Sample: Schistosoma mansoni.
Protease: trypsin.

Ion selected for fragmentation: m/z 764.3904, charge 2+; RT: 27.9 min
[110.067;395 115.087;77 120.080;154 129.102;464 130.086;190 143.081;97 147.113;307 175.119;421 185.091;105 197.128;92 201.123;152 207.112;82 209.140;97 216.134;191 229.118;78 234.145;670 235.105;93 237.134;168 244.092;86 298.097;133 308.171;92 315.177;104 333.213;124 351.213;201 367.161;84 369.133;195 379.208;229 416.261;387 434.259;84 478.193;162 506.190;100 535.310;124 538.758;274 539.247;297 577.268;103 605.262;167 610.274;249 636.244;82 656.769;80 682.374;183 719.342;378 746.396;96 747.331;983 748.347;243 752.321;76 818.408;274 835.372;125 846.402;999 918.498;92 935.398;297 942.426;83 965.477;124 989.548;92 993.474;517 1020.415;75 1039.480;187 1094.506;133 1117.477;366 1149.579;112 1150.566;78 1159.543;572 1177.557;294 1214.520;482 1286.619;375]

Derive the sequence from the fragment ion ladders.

Precursor (2+) at m/z 764.3904: neutral mass 1526.766 Da.

With water plus a proton (19.018) as the starting point, the y ladder from the C-terminus reads:
y1 147.113: +128.095 = K
y2 234.145: +87.032 = S
y3 333.213: +99.068 = V
y4 434.259: +101.046 = T
y5 535.310: +101.051 = T
y6 682.374: +147.064 = F
y8 918.498: +236.124 = possibly H + V (order not shown)
y9 989.548: +71.050 = A
y10 1149.579: +160.031 = C(+57.02)
y11 1286.619: +137.040 = H
Last y ion to whole peptide (MH+): 241.15 = possibly L/I + Q (order not shown)

In the b series, reading runs from the N-terminus and begins at a proton (1.007):
b2 143.081: +142.074 = perhaps A + A
b4 379.208: +236.127 = possibly H + V (order not shown)
b5 539.247: +160.039 = C(+57.02)
b6 610.274: +71.027 = A
b7 747.331: +137.057 = H
b8 846.402: +99.071 = V
b9 993.474: +147.072 = F
b10 1094.506: +101.032 = T

b 143.081 plus y 1286.619 differs from the neutral mass plus two protons by 99.08 = V

Sequence with mass gaps: [gap 142.074]VHC(cam)AHVFTTVSK.

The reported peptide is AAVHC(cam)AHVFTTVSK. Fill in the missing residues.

142.074 Da is AA, whose residues add up to 142.074.
Its calculated mass is 1526.766 Da, and the precursor gives 1526.766.

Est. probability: 99%
Annotated peaks: 115.087 -> a2, 120.080 -> Imm-F, 129.102 -> y1-H2O, 130.086 -> y1-NH3, 143.081 -> b2, 147.113 -> y1, 201.123 -> internal TV, 209.140 -> internal VH-CO, 216.134 -> y2-H2O, 234.145 -> y2, 237.134 -> internal VH, 298.097 -> internal HC(cam), 308.171 -> internal AVH, 333.213 -> y3, 351.213 -> a4, 369.133 -> internal HC(cam)A, 379.208 -> b4, 434.259 -> y4, 506.190 -> internal HC(cam)AH, 535.310 -> y5, 538.758 -> b10-H2O^2, 539.247 -> b5, 610.274 -> b6, 682.374 -> y6, 719.342 -> a7, 747.331 -> b7, 818.408 -> a8, 846.402 -> b8, 918.498 -> y8, 965.477 -> a9, 989.548 -> y9, 993.474 -> b9, 1094.506 -> b10, 1149.579 -> y10, 1177.557 -> b11-H2O, 1286.619 -> y11